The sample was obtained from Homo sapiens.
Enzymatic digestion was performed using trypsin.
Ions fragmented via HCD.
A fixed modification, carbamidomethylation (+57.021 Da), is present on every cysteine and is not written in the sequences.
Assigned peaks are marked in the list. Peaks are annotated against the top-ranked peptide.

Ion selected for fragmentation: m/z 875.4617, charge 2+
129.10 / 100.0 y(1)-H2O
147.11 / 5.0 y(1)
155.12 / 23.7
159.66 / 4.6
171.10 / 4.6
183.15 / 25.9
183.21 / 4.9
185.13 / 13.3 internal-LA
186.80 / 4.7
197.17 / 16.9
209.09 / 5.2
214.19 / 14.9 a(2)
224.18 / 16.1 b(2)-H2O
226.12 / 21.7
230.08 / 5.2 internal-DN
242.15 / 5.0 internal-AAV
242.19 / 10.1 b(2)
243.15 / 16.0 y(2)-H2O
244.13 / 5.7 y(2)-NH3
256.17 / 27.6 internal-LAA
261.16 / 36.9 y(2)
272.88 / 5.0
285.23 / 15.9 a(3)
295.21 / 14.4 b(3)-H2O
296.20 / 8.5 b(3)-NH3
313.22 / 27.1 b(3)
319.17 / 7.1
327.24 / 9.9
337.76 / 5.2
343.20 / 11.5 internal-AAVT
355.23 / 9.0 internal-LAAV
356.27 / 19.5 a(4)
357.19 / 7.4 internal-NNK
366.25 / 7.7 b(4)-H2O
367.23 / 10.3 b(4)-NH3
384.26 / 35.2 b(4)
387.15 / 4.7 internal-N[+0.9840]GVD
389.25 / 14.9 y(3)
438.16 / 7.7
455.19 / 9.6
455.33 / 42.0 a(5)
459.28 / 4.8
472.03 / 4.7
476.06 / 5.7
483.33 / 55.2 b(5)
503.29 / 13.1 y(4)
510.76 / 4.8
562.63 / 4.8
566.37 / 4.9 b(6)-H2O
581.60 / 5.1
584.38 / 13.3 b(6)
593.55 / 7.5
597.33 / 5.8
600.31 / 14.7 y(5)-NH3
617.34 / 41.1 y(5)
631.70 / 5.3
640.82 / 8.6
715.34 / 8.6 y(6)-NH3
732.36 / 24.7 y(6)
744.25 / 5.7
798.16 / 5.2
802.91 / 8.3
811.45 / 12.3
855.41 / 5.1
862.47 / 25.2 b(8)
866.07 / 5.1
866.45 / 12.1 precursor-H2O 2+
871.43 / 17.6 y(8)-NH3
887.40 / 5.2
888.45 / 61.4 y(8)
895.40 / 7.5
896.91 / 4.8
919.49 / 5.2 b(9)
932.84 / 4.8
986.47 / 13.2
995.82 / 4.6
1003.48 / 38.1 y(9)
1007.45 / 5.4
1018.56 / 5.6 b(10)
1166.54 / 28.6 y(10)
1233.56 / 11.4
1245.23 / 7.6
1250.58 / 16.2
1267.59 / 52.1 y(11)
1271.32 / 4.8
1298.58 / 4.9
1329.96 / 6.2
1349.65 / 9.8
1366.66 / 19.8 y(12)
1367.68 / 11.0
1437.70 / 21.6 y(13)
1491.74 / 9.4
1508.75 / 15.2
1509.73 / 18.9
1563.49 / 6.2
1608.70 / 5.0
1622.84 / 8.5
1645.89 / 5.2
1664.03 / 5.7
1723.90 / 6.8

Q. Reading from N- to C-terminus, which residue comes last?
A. Lysine (K)

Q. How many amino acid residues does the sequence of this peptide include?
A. A total of 16 residues.

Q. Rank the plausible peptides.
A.
1. KLAAVTYN[+0.9840]GVDNNKNK: 0.99